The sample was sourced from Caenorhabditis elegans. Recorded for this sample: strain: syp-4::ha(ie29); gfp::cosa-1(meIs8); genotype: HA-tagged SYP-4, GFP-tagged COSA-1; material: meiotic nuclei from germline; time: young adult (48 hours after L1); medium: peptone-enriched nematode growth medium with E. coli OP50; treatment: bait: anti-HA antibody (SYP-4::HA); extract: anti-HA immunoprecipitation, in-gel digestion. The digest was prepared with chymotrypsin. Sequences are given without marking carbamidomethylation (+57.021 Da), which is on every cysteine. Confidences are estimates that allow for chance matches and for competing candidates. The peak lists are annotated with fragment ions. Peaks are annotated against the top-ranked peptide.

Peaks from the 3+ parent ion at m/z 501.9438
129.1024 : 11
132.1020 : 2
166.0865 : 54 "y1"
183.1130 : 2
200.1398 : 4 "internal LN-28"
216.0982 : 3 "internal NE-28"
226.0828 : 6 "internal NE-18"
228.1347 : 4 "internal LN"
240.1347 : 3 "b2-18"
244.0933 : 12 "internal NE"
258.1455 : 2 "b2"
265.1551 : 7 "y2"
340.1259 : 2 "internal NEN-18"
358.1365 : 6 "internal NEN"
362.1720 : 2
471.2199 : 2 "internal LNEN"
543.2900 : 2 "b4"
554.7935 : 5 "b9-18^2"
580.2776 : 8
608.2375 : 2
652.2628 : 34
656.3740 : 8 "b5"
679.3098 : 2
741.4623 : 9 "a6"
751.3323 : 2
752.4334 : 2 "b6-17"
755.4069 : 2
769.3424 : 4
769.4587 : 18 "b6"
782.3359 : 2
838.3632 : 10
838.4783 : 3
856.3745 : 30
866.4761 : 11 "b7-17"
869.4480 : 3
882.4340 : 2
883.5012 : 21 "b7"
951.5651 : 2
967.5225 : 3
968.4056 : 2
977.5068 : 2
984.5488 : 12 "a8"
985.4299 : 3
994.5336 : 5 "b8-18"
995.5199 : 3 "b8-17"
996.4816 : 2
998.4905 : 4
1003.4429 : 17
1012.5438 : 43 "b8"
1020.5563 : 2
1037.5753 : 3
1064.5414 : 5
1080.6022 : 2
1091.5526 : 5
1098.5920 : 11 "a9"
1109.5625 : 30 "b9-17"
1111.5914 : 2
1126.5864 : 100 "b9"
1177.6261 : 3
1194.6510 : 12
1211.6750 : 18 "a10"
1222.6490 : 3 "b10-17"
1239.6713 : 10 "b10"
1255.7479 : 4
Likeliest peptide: KERELLNENIVF
How sure: 99%
Mods: none; Elemental formula: C67H110N18O21; Theoretical neutral mass: 1502.8093 Da; Mass error: +0.2 ppm; Intensity explained: 68%; Bonds covered: 9 of 11; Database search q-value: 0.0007